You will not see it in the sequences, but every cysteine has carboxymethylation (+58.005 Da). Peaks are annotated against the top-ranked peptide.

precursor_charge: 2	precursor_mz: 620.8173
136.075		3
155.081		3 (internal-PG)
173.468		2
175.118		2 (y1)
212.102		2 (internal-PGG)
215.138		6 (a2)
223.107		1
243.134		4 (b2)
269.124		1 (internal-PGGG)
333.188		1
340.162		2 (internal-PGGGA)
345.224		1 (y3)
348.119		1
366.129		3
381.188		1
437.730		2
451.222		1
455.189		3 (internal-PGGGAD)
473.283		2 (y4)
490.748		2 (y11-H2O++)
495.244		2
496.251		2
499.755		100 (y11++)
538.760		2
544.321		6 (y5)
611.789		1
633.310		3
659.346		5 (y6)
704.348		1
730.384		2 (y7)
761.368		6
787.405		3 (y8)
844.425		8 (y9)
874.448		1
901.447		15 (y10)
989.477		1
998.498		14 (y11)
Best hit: LEPGGGADAQAVR [0.99]
Mods: none; Formula: C51H85N17O19; Calculated monoisotopic mass: 1239.6208 Da; Error: -0.6 ppm; Intensity explained: 83%; Neutral mass: 1239.620 Da

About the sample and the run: Species: Sus scrofa. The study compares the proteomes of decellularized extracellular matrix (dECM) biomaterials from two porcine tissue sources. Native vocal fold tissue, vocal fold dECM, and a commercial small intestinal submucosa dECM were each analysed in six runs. Conditions of this sample: material: vocal fold; treatment: decellularized. enzyme=trypsin. The mass spectrometer used for acquisition was Orbitrap Fusion.